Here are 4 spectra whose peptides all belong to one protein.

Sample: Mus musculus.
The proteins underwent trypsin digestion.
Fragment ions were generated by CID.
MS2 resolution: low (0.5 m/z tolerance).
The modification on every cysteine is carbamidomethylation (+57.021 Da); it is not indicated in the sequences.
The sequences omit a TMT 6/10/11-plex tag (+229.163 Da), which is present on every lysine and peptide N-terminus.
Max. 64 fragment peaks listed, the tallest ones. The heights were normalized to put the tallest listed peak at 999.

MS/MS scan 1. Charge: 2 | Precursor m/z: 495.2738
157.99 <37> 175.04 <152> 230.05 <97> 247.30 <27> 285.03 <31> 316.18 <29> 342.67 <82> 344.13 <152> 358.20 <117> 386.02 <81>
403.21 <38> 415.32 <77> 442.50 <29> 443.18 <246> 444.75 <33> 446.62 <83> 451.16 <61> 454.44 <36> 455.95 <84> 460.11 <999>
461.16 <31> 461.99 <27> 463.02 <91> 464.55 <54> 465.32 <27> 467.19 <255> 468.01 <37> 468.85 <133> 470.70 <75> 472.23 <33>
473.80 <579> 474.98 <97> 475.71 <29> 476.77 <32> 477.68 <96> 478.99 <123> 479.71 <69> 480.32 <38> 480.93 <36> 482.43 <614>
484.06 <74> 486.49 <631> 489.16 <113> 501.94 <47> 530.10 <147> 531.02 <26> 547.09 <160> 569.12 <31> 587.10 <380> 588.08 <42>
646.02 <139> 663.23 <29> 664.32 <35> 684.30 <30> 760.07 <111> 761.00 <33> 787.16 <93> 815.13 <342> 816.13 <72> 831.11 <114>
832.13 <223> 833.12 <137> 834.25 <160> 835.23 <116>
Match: NVSGPMR
Posterior probability: 0.95
Assignments: 460.11 [y4] | 486.49 [prec-H2O(2+)] | 587.10 [b4] | 815.13 [b6] | 443.18 [b2] | 547.09 [y5] | 175.04 [y1] | 344.13 [b1] | 530.10 [b3] | 646.02 [y6] | 386.02 [y3-NH3] | 816.13 [b6 iso1] | 588.08 [b4 iso1] | 403.21 [y3] | 157.99 [y1-NH3] | 569.12 [b4-H2O] | 461.16 [y4 iso1] | 684.30 [b5] | 316.18 [a1] | 531.02 [b3 iso1]

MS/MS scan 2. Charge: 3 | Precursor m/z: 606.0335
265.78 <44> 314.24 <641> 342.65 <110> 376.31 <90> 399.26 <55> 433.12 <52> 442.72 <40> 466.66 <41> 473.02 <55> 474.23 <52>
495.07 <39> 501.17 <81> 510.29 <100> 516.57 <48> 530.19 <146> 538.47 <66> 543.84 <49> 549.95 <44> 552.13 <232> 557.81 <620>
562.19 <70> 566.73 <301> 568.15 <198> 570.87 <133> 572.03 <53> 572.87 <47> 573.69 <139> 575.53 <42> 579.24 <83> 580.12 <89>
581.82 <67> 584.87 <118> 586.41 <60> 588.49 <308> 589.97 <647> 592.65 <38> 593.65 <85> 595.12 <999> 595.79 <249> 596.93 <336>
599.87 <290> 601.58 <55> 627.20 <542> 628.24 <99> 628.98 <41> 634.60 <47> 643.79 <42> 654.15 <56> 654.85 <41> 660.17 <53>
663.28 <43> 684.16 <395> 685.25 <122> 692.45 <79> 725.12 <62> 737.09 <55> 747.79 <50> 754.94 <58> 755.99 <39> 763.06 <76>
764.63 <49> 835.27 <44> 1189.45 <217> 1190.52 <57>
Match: HGAIPGGLSIGPPGK
Posterior probability: 0.99
Assignments: 595.12 [b11(2+)] | 314.24 [y4(2+)] | 557.81 [b10-H2O(2+)] | 627.20 [y4] | 684.16 [y5] | 566.73 [b10(2+)] | 599.87 [prec-H2O(3+)] | 1189.45 [b11] | 530.19 [y3] | 685.25 [y5 iso1] | 342.65 [y5(2+)] | 510.29 [b9(2+)] | 628.24 [y4 iso1] | 376.31 [y1] | 580.12 [a4] | 501.17 [b9-H2O(2+)] | 692.45 [b13(2+)] | 399.26 [y6(2+)] | 433.12 [y2] | 643.79 [b12(2+)] | 466.66 [b8(2+)] | 442.72 [y7(2+)] | 495.07 [b3]

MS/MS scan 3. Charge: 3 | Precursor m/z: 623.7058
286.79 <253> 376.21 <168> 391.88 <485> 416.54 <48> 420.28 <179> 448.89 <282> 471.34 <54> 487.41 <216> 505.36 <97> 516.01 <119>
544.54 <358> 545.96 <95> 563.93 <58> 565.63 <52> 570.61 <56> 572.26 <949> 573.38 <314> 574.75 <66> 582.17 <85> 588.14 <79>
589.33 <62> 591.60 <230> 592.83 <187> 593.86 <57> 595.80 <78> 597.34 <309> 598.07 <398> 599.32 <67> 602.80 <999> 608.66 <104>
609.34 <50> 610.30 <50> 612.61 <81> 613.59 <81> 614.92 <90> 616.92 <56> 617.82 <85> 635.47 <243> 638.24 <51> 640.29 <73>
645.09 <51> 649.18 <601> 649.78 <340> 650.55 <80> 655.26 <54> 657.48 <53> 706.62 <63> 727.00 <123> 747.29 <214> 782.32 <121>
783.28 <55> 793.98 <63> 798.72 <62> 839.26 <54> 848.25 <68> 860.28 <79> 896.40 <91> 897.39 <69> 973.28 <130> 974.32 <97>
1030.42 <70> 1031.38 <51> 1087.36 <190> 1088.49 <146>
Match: QTGTGWIGGPLPVK
Posterior probability: 0.99
Assignments: 572.26 [y3] | 649.18 [b11(2+)] | 391.88 [y5(2+)] | 598.07 [y9(2+)] | 544.54 [b9(2+)] | 573.38 [y3 iso1] | 448.89 [y7(2+)] | 286.79 [y3(2+)] | 487.41 [b7(2+)] | 747.29 [b13(2+) or y13-H2O(2+)] | 1087.36 [b9] | 420.28 [y6(2+)] | 376.21 [y1] | 1088.49 [b9 iso1] | 973.28 [b7] | 782.32 [y5] | 516.01 [b3 or b8(2+)] | 505.36 [y8(2+)] | 974.32 [b7 iso1] | 896.40 [y7] | 860.28 [b6] | 640.29 [b11-H2O(2+)] | 1030.42 [b8] | 783.28 [y5 iso1] | 839.26 [y6] | 1031.38 [b8 iso1]

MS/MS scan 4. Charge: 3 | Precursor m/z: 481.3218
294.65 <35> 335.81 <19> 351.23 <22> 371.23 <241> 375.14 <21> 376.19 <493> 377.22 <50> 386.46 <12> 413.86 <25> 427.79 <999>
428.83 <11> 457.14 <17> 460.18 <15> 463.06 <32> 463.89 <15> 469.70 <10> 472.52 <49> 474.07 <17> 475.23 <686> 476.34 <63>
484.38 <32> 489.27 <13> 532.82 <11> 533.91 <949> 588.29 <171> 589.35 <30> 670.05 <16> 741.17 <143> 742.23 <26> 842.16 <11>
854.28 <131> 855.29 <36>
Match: QLAQALLVK
Posterior probability: 0.99
Assignments: 427.79 [b6(2+)] | 533.91 [b8(2+)] | 475.23 [y2] | 376.19 [y1] | 371.23 [b5(2+)] | 588.29 [y3] | 741.17 [b5] | 854.28 [b6] | 476.34 [y2 iso1] | 377.22 [y1 iso1] | 855.29 [b6 iso1] | 294.65 [y3(2+)] | 484.38 [b7(2+)] | 589.35 [y3 iso1] | 742.23 [b5 iso1] | 351.23 [y4(2+)]

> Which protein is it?
Trinucleotide repeat-containing gene 6C protein (Tnrc6c, Q3UHC0).